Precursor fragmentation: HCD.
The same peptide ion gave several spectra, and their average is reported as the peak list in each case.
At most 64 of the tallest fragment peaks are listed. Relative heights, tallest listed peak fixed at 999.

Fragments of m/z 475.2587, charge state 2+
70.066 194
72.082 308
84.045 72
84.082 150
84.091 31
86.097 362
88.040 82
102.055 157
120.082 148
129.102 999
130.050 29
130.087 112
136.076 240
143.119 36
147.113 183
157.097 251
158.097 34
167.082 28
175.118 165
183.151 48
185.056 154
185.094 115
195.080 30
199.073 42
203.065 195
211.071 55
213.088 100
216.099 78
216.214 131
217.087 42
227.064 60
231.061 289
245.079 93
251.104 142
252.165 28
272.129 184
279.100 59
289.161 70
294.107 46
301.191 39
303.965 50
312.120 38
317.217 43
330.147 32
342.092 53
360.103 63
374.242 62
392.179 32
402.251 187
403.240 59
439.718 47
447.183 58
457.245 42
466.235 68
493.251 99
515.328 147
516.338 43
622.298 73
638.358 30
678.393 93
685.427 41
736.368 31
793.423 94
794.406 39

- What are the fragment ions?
  175.118 (y1 +R); 289.161 (y2 +N); 402.251 (y3 +I); 515.328 (y4 +L); 678.393 (y5 +Y); 793.423 (y6 +D); 157.097 (b2 +GV); 272.129 (b3 +D); 158.097 (y1-NH3); 129.102 (a2); 251.104 (int DY-CO); 279.100 (int DY); 392.179 (int DYL); 72.082 (immonium V); 86.097 (immonium L/I); 88.040 (immonium D); 136.076 (immonium Y); 516.338 (y4 iso1)

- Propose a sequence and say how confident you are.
  GVDYLINR
Confidence: very strong
Other candidates: none in contention

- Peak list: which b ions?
  b2 and b3.

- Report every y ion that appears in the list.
  y1, y2, y3, y4, y5 and y6.

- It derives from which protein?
  Outer membrane protein W (ompW, P0A915), residues 160 to 167.